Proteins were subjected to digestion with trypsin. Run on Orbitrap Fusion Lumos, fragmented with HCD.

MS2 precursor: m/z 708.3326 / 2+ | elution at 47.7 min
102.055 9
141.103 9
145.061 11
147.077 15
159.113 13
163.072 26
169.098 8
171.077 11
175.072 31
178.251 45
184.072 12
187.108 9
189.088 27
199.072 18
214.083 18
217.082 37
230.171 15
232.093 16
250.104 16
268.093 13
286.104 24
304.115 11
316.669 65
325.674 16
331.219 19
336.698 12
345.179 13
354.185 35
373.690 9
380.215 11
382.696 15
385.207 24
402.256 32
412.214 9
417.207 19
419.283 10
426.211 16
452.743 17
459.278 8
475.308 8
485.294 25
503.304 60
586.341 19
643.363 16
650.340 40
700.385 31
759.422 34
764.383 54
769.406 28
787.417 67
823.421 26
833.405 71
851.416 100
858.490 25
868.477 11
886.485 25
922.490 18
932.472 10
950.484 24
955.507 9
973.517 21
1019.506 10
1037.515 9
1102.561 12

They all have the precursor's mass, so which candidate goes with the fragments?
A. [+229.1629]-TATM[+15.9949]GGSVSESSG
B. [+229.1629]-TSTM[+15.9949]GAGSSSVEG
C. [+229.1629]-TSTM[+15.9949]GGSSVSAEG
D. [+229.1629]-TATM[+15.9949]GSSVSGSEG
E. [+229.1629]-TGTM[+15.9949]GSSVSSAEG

Choose A, [+229.1629]-TATM[+15.9949]GGSVSESSG. Matched b and y ions: 10 for A, 2 for B, 1 for C, 4 for D and 1 for E.

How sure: very high, 99%
Interpreted peaks: 102.06 is E immonium; 145.06 is y2-H2O+; 163.07 is y2+; 230.17 is tag ion; 232.09 is y3-H2O+; 250.10 is y3+; 286.10 is int SES-H2O; 304.12 is int SES; 331.22 is b1+; 402.26 is b2+; 475.31 is a3+; 485.29 is b3-H2O+; 503.30 is b3+; 586.34 is b4-CH4SO+; 643.36 is b5-CH4SO+; 650.34 is b4+; 700.39 is b6-CH4SO+; 764.38 is b6+; 787.42 is b7-CH4SO+; 823.42 is a7+; 833.41 is b7-H2O+; 851.42 is b7+; 886.49 is b8-CH4SO+; 922.49 is a8+; 932.47 is b8-H2O+; 950.48 is b8+; 973.52 is b9-CH4SO+; 1019.51 is b9-H2O+; 1037.52 is b9+; 1102.56 is b10-CH4SO+